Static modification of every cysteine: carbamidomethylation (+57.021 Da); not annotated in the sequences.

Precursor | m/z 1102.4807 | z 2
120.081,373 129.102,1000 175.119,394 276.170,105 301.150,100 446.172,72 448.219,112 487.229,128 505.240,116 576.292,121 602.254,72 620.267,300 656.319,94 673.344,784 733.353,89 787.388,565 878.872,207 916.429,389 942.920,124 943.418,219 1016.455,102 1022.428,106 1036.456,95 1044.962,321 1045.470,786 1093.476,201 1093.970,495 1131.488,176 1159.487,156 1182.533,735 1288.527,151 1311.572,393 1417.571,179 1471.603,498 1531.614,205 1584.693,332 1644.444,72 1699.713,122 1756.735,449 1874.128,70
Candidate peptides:
  DGFKGDLCEHEENPCQLR - near certain, 99%
PTMs: only the fixed ones
Formula: C90H138N28O33S2
Theoretical neutral mass: 2202.9423 Da
Explained intensity: 90%
Cleavages seen: 15 of 17
Source protein: Basement membrane-specific heparan sulfate proteoglycan core protein (HSPG2, P98160)
Position in protein: 4133-4150
Assignments: 1045.47 is y8; 673.34 is y5; 1182.53 is y9; 787.39 is y6; 1471.60 is y11; 1093.97 is precursor-NH3++; 1756.74 is y14; 175.12 is y1; 1311.57 is y10; 916.43 is y7; 120.08 is imm F; 1584.69 is y12; 1044.96 is y17++; 620.27 is b6; 943.42 is y15++ M+1; 878.87 is y14++; 1531.61 is b13; 1093.48 is precursor-H2O++; 1417.57 is b12; 1131.49 is a10; 1159.49 is b10; 1288.53 is b11; 487.23 is b5-H2O; 942.92 is y15++; 1699.71 is y13; 576.29 is y4; 505.24 is b5; 448.22 is b4; 1022.43 is b9; 276.17 is int. FK; 1016.46 is y16++; 301.15 is int. KGD; 1036.46 is y17-NH3++; 656.32 is y5-NH3; 733.35 is b7; 446.17 is int. GDLC; 602.25 is b6-H2O

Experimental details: Sample source (organism): Homo sapiens. Sample details: clinical group: histologically normal; time: adult; material: pancreas; extract: basic reversed-phase peptide fractionation; method: basic reversed-phase fractionation, LTQ Orbitrap Elite; fraction: 17. The proteins were cleaved with trypsin. The spectra were recorded with HCD fragmentation.